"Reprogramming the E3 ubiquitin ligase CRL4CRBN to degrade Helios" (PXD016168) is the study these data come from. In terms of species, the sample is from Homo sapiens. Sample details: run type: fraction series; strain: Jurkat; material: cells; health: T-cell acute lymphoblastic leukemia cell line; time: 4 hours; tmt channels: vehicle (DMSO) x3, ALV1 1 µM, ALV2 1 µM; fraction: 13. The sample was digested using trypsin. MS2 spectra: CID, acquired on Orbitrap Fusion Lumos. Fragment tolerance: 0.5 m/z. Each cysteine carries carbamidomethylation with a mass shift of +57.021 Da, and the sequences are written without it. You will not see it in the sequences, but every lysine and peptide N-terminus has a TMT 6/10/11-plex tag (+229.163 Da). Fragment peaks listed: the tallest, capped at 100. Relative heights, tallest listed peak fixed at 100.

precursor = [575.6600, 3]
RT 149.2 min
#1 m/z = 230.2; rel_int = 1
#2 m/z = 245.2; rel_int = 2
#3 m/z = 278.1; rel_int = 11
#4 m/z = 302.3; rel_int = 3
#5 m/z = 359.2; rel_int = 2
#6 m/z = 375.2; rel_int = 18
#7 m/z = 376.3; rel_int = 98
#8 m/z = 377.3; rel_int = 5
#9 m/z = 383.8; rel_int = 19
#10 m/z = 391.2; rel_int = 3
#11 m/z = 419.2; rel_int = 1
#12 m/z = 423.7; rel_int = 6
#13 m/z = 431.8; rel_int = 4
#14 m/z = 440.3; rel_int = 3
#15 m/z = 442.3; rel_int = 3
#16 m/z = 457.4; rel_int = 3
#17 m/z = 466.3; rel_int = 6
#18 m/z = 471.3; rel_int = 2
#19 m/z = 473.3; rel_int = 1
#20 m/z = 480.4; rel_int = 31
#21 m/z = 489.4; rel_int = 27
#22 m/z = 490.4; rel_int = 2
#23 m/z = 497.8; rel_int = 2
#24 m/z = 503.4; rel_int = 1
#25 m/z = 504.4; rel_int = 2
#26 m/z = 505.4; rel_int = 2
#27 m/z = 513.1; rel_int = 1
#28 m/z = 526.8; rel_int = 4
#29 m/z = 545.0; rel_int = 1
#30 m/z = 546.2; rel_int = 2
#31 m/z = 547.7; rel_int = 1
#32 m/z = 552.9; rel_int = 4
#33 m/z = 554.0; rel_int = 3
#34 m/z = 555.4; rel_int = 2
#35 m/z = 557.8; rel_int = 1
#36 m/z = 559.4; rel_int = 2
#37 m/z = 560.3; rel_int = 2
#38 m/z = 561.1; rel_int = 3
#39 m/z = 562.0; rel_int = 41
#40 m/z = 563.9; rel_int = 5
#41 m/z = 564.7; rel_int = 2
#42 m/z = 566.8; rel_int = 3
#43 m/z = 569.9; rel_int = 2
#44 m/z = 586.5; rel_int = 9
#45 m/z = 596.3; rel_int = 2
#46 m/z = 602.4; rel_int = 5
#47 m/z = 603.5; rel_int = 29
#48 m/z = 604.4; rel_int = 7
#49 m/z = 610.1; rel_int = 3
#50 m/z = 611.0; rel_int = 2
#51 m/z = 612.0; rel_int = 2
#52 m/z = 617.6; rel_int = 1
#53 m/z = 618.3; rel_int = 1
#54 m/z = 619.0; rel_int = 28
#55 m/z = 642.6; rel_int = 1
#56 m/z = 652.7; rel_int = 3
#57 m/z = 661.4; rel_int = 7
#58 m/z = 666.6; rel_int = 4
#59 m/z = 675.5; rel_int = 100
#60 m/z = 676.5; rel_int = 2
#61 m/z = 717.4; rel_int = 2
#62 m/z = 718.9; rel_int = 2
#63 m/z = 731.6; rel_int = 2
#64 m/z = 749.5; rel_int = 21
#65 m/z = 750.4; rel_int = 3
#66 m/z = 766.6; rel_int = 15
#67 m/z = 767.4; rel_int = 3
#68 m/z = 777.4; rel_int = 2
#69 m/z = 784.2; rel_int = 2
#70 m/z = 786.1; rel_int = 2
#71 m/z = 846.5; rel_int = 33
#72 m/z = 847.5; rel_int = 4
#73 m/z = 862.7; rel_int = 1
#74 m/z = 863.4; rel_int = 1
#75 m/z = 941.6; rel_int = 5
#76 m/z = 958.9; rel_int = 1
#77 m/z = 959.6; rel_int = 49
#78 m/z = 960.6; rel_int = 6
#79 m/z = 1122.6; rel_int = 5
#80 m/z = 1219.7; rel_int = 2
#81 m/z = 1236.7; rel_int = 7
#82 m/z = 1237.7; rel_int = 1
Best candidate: LVCDEIYNIK
Probability correct: 0.99
Other contenders: none
Modifications: only the fixed ones
Monoisotopic mass: 1723.9584 Da
Error: -0.2 ppm
Matched intensity: 80%
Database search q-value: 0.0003
Source protein: eIF-2-alpha kinase GCN2 (EIF2AK4, Q9P2K8)
Position in protein: 1618-1627
Precursor neutral mass: 1723.958 Da
Peak assignments: {"y1": 376.3, "y2": 489.4, "y3": 603.5, "y4": 766.6, "y4^2": 383.8, "y5^2": 440.3, "b2": 442.3, "b3": 602.4, "b5": 846.5, "b5^2": 423.7, "b6": 959.6, "b6^2": 480.4, "b7": 1122.6, "b7^2": 562.0, "b8": 1236.7, "b8^2": 619.0, "b9^2": 675.5, "y3-NH3": 586.5, "y4-NH3": 749.5, "b6-H2O": 941.6, "b7-H2O^2": 552.9, "b8-NH3": 1219.7, "y1 isotope": 377.3, "y2 isotope": 490.4, "y3 isotope": 604.4, "y4-NH3 isotope": 750.4, "y4 isotope": 767.4, "b5 isotope": 847.5, "b6 isotope": 960.6, "b8 isotope": 1237.7}